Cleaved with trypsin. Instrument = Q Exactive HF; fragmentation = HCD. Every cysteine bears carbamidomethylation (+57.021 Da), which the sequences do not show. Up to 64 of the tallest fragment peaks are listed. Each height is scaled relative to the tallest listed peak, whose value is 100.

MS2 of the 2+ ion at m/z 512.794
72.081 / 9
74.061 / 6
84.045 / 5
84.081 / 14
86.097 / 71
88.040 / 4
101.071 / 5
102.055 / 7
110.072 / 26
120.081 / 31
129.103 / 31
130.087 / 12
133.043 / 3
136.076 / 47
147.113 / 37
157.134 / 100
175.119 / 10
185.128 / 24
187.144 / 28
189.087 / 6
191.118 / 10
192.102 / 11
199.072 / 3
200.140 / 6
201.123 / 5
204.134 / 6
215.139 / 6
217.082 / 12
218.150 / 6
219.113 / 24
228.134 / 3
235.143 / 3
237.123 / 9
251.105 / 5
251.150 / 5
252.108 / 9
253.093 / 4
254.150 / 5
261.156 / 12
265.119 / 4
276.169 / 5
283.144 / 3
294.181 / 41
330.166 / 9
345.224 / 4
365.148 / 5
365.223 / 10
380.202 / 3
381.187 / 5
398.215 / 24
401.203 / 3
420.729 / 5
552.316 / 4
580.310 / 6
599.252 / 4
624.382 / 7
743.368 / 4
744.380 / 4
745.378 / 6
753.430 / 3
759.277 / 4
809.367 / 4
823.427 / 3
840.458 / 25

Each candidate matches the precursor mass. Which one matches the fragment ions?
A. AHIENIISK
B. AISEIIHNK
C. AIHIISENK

It's B: AISEIIHNK. Compare the matched b and y ions: 2 for A, 9 for B and 5 for C.

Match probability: 99%
Identified fragments:
  147.113 y1
  261.156 y2
  398.215 y3
  624.382 y5
  753.430 y6
  840.458 y7
  420.729 y7²⁺
  185.128 b2
  401.203 b4
  129.103 y1-H2O
  130.087 y1-NH3
  380.202 y3-H2O
  381.187 y3-NH3
  823.427 y7-NH3
  254.150 b3-H2O
  157.134 a2
  189.087 internal SE-CO
  199.072 internal SE-H2O
  201.123 internal IS
  217.082 internal SE
  251.150 internal IH
  252.108 internal HN
  330.166 internal ISE
  84.045 imm(E-H2O)
  84.081 imm(K-NH3)
  86.097 imm(L/I)
  102.055 imm(E)
  110.072 imm(H)